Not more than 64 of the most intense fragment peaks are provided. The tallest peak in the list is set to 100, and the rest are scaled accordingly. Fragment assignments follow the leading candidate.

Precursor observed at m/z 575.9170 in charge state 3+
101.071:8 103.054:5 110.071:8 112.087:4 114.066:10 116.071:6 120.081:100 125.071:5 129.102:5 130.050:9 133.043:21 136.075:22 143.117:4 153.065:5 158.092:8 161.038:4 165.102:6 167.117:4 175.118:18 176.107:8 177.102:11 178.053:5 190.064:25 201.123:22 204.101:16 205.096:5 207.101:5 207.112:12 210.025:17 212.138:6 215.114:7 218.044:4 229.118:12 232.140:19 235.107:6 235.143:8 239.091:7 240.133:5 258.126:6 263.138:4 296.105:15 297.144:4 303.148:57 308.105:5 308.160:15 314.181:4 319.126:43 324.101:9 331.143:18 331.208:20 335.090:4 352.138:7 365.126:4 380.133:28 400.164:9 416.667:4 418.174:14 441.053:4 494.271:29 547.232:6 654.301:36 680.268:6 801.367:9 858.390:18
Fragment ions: y1 175.12, y2 232.14, y3 331.21, y4 494.27, y5 654.30, y6 801.37, y7 858.39, b2 331.14, b3 418.17, b5 680.27, y1-NH3 158.09, y2-NH3 215.11, y3-NH3 314.18, b3-H2O 400.16, b4-H2O 547.23, a1 190.06, a2 303.15, int GF-CO 177.10, int IS 201.12, int GF 205.10, int SF-CO 207.11, int SF 235.11, int YV-CO 235.14, int YV 263.14, int C(+57.02)Y-CO 296.11, int FC(+57.02) 308.11, int C(+57.02)Y 324.10, int GFC(+57.02) 365.13, imm R-NH3 112.09, imm F 120.08, imm C(cam) 133.04, imm Y 136.08
Rank 1: (+57.02)-C(+57.02)ISFDSTGFC(+57.02)YVGR
Chance of being right: 0.70
Measured neutral mass: 1724.729 Da

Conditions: The sample was obtained from Rattus norvegicus. The sample: method: nanoLC-MS/MS, data-dependent acquisition, label-free. Enzymatic digestion was performed using trypsin.